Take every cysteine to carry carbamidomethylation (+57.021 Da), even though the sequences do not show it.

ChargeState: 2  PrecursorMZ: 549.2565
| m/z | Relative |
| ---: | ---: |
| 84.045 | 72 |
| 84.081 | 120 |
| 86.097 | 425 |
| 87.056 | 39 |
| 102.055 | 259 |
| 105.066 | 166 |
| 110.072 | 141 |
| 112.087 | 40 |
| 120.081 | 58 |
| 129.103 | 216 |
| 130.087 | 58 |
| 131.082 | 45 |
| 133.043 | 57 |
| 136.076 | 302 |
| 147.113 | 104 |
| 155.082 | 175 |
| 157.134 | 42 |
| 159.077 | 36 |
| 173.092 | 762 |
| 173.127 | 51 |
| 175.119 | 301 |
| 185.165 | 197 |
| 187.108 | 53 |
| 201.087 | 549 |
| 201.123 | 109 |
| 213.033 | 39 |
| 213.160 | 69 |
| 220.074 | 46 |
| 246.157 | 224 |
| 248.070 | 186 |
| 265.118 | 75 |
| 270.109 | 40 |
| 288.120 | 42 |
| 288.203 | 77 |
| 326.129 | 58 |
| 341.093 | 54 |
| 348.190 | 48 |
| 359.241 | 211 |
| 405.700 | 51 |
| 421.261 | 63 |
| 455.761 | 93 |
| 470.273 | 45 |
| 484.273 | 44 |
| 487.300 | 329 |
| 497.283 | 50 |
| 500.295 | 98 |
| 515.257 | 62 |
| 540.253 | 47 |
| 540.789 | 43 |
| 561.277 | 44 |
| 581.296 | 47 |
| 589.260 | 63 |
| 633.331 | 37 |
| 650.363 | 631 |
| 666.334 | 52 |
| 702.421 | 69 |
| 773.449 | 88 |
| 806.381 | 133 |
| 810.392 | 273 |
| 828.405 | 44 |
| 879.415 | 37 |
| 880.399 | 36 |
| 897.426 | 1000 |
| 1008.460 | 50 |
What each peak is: 175.119: y1; 246.157: y2; 359.241: y3; 487.300: y4; 650.363: y5; 810.392: y6; 405.700: y6++; 897.426: y7; 201.087: b2; 288.120: b3; 470.273: y4-NH3; 633.331: y5-NH3; 879.415: y7-H2O; 880.399: y7-NH3; 1008.460: y8-H2O; 270.109: b3-H2O; 173.092: a2; 540.253: precursor-H2O++; 220.074: int(SC-CO); 248.070: int(SC); 84.045: immonium E-H2O; 86.097: immonium L/I; 102.055: immonium E; 112.087: immonium R-NH3; 133.043: immonium C(cam); 136.076: immonium Y
Candidate: AESCYQLAR
Confidence: 0.99
PTMs: only the fixed ones; Chemical formula: C45H72N14O16S; Calculated mass: 1096.4971 Da; Mass error: +1.2 ppm; Share of listed intensity explained: 67%; Bond coverage: 7 of 8; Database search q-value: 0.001; Stretches of unproven order: A1-E2

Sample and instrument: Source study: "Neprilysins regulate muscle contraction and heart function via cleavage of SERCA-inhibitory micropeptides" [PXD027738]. The sample was taken from Drosophila melanogaster. Recorded for this sample: material: third instar larvae; genotype: mef2-Gal4 > UAS-Nep4A::roGFP (muscle overexpression of GFP-tagged Nep4); treatment: bait: Nep4A::roGFP; extract: anti-GFP pull-down, on-bead tryptic digest. The protease here was trypsin. The mass spectrometer was Q Exactive.